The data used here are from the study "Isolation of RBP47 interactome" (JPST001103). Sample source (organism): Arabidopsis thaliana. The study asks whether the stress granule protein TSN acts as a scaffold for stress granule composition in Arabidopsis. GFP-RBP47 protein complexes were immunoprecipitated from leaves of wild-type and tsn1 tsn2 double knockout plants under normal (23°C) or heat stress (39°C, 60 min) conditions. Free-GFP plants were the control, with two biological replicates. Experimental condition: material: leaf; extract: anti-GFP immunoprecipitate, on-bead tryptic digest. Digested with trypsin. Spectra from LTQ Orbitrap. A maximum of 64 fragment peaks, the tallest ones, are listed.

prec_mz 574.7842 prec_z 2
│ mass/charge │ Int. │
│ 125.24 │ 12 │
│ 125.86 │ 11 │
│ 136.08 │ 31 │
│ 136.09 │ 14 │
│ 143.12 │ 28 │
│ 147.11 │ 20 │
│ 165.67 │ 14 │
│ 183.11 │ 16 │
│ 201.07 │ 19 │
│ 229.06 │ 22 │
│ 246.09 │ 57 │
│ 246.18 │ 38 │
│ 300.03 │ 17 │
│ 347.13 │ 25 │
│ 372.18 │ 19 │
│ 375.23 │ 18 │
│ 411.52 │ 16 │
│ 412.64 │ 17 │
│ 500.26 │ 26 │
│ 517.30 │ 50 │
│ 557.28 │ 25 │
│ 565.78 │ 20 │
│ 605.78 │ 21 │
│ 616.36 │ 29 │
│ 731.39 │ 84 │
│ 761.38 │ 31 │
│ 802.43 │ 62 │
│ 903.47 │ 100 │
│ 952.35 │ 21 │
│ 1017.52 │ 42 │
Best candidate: MNTADVAAEVK (confidence 99%)
Modified residues: none; Precursor error: -0.4 ppm; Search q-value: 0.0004; Neutral mass: 1147.554 Da
Fragment ions:
903.47 → y(9)
731.39 → y(7)
802.43 → y(8)
246.09 → b(2)
517.30 → y(5)
1017.52 → y(10)
246.18 → y(2)
616.36 → y(6)
500.26 → y(10)-H2O++
347.13 → b(3)
229.06 → b(2)-NH3
147.11 → y(1)
565.78 → p-H2O++